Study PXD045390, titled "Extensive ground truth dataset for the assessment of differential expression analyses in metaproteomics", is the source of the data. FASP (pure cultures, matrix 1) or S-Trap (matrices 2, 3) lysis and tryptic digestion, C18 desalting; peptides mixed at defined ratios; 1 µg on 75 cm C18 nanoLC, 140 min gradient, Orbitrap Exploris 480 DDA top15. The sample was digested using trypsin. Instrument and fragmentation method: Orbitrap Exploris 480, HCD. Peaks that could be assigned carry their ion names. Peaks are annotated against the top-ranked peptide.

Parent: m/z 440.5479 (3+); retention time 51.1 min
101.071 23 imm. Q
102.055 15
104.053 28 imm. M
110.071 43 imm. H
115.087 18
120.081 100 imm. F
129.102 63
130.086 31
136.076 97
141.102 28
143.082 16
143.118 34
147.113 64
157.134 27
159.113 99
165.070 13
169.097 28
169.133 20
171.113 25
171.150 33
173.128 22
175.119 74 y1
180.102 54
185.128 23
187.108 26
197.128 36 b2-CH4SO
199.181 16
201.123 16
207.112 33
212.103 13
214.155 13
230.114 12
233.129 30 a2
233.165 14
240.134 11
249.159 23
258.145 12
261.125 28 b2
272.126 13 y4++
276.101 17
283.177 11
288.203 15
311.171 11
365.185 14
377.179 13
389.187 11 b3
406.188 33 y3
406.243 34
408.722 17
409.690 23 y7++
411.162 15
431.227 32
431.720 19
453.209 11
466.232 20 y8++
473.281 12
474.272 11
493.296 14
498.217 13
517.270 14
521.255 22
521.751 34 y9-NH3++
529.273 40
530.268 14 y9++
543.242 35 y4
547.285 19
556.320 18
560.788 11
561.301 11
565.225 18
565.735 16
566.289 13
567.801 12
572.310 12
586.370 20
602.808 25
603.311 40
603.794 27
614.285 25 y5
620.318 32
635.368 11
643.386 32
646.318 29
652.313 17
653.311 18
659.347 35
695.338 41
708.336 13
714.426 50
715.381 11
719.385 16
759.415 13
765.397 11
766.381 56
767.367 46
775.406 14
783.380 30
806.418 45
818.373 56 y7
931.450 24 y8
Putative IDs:
* IM[Oxidation]QLGFAHAC[Carbamidomethyl]R | 99%
Molecular formula: C56H90N18O15S2
Bonds covered: 7 of 10
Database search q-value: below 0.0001
Precursor neutral mass: 1318.622 Da